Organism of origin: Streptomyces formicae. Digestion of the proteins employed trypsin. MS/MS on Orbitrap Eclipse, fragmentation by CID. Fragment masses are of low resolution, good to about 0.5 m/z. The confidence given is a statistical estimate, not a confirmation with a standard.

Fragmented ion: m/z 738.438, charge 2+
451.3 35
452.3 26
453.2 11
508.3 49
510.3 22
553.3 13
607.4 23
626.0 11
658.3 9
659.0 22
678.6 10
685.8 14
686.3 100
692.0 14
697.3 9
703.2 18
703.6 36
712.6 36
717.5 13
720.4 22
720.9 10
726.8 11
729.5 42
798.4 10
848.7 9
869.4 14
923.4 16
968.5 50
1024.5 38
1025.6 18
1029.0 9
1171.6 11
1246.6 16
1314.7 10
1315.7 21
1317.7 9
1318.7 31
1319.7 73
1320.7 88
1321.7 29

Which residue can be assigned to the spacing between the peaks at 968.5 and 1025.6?
The interval measures 57.1 and matches glycine (G), residue mass 57.0.

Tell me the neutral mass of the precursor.
1474.861 Da, found by subtracting 1.00728 from the m/z and multiplying the difference by 2.

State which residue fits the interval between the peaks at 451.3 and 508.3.
Here the gap is 57.0, a match for glycine (G) with its residue mass of 57.0.

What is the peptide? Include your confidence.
{"[+304.2071]-FTGSTAVGK[+304.2071]": "99%"}

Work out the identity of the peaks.
451.3 is y(1); 452.3 is b(1); 453.2 is b(1) 13C; 508.3 is y(2); 553.3 is b(2); 607.4 is y(3); 678.6 is y(4); 697.3 is b(4); 729.5 is parent-H2O++; 798.4 is b(5); 869.4 is b(6); 923.4 is y(7); 968.5 is b(7); 1024.5 is y(8); 1025.6 is b(8)

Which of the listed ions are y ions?
y1, y2, y3, y4, y7 and y8.

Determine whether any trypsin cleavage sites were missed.
No missed sites.

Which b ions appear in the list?
b1, b2, b4, b5, b6, b7 and b8.

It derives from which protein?
Aldehyde dehydrogenase family protein (J4032_04805, A0ABY3WK07), residues 237 to 245 (not unique: other genes encoding it, 2).